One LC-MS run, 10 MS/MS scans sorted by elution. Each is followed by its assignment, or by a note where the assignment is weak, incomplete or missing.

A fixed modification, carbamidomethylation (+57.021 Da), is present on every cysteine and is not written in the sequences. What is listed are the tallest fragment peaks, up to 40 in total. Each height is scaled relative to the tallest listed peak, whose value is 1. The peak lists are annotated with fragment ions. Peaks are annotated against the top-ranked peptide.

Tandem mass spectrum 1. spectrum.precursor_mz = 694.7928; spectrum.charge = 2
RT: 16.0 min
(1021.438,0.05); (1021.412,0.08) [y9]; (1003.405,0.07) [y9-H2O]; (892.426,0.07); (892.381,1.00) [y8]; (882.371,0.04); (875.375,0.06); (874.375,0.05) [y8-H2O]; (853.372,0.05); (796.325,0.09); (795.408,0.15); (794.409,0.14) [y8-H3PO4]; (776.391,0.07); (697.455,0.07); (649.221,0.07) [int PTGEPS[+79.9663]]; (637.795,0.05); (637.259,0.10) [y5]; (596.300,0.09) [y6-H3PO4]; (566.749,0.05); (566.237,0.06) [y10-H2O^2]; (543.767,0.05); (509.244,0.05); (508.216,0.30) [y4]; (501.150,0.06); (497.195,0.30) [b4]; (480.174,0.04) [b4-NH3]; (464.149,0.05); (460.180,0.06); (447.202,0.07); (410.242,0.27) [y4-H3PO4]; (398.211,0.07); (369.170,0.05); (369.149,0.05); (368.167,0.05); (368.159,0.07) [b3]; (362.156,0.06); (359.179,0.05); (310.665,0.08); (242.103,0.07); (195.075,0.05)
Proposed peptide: [-17.0265]-QQQEPTGEPS[+79.9663]PK
Conf.: 90%
Other possibilities: none close
Chemical formula: C55H86N15O25P
Theoretical neutral mass: 1387.5657 Da
Stretches of unproven order: Q1-Q3, P5-G7, P9-K12

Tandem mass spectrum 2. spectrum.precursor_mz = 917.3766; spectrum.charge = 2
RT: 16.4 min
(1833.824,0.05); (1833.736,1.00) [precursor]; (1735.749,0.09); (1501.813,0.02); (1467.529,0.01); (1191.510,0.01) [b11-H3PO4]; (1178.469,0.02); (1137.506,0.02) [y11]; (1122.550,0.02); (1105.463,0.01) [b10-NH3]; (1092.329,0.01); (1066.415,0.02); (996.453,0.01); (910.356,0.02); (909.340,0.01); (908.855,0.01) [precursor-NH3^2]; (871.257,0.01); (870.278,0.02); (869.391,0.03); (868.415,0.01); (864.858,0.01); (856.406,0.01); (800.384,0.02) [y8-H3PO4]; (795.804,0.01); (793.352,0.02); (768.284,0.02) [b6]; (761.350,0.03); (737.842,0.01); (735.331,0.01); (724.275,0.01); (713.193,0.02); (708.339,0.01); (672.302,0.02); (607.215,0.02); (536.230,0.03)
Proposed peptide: VCRNS[+79.9663]APASVS[+79.9663]PDGTR
Conf.: 70%
Other possibilities: VCRNS[+79.9663]APAS[+79.9663]VSPDGTR [15%]
Too few site-determining ions to place the modification firmly.

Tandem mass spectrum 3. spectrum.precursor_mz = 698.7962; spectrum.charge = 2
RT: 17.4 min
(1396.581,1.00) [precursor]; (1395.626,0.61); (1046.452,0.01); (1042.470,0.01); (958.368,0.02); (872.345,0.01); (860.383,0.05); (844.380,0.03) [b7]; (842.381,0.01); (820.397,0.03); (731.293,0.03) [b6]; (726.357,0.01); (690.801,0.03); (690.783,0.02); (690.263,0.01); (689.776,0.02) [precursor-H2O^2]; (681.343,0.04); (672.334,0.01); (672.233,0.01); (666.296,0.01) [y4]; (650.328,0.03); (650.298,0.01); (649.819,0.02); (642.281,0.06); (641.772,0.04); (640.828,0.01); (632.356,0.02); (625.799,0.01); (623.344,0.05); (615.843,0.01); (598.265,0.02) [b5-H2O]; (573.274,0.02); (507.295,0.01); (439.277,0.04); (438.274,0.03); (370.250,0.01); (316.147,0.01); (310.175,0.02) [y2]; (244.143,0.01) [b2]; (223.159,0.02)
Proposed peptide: RSENEDIY[+79.9663]YK
Conf.: 90%
Other possibilities: none close
Chemical formula: C57H86N15O24P
Theoretical neutral mass: 1395.5708 Da
Stretches of unproven order: R1-S2, E3-D6, Y9-K10

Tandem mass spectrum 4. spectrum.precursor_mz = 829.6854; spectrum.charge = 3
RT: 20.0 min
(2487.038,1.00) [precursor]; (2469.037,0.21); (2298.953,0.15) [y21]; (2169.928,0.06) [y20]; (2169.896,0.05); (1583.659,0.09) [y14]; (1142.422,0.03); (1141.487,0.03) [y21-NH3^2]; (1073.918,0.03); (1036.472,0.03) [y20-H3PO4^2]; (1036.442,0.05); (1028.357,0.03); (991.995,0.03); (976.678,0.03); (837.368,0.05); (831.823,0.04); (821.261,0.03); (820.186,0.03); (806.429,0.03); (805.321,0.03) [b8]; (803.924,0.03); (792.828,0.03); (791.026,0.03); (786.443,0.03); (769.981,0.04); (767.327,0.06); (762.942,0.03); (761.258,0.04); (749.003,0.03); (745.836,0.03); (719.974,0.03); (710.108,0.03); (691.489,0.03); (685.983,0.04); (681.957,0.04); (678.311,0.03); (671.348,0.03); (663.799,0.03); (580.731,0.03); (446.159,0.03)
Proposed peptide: TSETDDGVVGKSS[+79.9663]DGEDEQQVPK
Conf.: 35%
Other possibilities: TSETDDGVVGKS[+79.9663]SDGEDEQQVPK [25%]
Too few site-determining ions to place the modification firmly.

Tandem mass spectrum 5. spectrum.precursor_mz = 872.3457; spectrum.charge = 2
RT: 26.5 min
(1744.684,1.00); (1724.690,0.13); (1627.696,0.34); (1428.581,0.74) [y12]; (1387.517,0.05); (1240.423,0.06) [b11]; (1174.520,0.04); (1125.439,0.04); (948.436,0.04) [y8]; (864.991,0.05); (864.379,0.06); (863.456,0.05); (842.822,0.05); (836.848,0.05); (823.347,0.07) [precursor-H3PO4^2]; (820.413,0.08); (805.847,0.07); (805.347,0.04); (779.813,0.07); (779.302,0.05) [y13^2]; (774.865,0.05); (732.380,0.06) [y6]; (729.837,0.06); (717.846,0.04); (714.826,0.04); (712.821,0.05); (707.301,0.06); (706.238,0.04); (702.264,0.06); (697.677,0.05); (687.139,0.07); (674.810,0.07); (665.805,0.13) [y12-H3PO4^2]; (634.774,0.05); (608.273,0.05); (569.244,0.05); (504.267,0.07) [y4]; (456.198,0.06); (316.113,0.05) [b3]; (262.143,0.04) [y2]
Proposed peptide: ADEPSS[+79.9663]EESDLEIDK
Conf.: 45%
Other possibilities: ADEPS[+79.9663]SEESDLEIDK [30%]; ADEPSSEES[+79.9663]DLEIDK [15%]
Too few site-determining ions to place the modification firmly.

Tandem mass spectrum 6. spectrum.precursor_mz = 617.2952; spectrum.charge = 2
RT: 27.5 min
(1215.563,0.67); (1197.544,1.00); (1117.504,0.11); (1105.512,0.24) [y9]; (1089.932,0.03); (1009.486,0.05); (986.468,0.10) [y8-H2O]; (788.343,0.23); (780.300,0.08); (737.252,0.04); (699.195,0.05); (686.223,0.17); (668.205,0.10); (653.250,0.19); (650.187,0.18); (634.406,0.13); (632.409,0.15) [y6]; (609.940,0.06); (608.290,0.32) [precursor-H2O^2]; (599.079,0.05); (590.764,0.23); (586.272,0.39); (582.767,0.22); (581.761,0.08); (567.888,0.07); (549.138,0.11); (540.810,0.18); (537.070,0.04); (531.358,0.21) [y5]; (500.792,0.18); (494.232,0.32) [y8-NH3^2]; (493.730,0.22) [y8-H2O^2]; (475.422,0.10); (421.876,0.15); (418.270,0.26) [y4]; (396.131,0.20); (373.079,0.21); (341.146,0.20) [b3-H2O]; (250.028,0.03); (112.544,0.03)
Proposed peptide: QTEY[+79.9663]TLTGLK
Conf.: 85%
Other possibilities: none close
Chemical formula: C51H85N12O21P
Theoretical neutral mass: 1232.5690 Da
Stretches of unproven order: T2-Y4, T7-K10

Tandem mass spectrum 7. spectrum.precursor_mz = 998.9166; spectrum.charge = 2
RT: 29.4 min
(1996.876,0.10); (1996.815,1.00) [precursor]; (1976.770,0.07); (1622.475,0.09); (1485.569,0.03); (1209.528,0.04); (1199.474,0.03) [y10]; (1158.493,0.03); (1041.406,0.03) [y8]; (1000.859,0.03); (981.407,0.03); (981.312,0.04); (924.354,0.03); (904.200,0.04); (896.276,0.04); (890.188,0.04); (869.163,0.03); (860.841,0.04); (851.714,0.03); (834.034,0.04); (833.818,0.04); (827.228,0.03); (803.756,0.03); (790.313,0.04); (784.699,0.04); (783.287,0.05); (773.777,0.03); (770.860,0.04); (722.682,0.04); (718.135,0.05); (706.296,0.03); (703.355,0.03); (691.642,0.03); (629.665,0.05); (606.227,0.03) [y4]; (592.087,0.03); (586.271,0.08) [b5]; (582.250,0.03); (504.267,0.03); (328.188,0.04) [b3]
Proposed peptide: LDVEEPDSANSSFYS[+79.9663]TR
Conf.: 35%
Other possibilities: LDVEEPDSANSSFY[+79.9663]STR [25%]; LDVEEPDSANSSFYST[+79.9663]R [25%]
Too few site-determining ions to place the modification firmly.

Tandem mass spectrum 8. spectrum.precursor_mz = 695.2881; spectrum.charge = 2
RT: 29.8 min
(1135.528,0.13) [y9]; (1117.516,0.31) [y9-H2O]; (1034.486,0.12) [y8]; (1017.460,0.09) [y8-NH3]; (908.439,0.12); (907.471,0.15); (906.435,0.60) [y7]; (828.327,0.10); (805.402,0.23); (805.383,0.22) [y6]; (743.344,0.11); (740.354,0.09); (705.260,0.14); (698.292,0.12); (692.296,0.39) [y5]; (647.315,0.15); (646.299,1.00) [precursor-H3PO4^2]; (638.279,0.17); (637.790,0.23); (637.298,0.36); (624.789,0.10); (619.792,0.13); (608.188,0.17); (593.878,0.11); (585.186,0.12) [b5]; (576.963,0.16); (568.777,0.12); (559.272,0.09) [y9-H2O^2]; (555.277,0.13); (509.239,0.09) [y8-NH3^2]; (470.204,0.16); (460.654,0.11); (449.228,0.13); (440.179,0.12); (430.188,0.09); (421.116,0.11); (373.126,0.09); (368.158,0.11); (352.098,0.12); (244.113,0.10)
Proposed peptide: S[+79.9663]STQTLEDSWR
Conf.: 45%
Other possibilities: SS[+79.9663]TQTLEDSWR [30%]; SST[+79.9663]QTLEDSWR [25%]
Too few site-determining ions to place the modification firmly.

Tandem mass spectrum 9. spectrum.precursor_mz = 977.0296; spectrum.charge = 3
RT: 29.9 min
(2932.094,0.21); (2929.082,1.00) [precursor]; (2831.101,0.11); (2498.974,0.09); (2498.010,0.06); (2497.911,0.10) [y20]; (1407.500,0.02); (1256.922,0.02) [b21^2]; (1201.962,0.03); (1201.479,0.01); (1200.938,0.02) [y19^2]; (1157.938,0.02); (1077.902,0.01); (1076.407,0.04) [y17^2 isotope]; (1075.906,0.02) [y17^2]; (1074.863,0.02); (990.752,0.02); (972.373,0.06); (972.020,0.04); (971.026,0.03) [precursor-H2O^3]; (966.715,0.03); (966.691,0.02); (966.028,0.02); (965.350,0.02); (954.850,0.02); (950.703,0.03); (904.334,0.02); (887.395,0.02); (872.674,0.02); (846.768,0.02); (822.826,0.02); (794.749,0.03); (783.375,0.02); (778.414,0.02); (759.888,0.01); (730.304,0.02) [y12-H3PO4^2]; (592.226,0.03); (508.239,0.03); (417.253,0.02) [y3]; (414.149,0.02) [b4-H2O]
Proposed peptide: EGMNPSYDEYADS[+79.9663]DEDQHDAYLER
Conf.: 25%
Other possibilities: EGMNPSYDEYADSDEDQHDAY[+79.9663]LER [20%]; EGMNPSYDEY[+79.9663]ADSDEDQHDAYLER [10%]
Too few site-determining ions to place the modification firmly.

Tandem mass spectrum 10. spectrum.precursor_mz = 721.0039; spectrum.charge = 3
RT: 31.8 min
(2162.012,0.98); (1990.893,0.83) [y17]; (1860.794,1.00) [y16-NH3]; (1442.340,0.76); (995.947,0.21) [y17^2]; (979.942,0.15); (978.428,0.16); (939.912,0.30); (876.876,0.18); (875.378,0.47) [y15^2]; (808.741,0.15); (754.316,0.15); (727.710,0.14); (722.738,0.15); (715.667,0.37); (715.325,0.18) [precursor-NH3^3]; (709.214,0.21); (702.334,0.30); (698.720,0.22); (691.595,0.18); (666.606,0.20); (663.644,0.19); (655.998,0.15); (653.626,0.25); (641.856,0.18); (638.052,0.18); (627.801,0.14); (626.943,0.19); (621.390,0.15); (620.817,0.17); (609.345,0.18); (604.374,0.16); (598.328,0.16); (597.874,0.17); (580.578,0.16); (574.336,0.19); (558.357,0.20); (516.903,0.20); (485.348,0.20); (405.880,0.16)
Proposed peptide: GLLQDDAHPTLVTY[+79.9663]ADHSK
Conf.: 40%
Other possibilities: GLLQDDAHPTLVT[+79.9663]YADHSK [10%]; GLLQDDAHPTLVTYADHS[+79.9663]K [5%]
Too few site-determining ions to place the modification firmly.

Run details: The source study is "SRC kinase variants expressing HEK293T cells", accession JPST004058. The sample was prepared from Homo sapiens. Recorded for this sample: strain: HEK293T; material: cell lysate; extract: TiO2 phosphopeptide enrichment. Digestion protease: trypsin.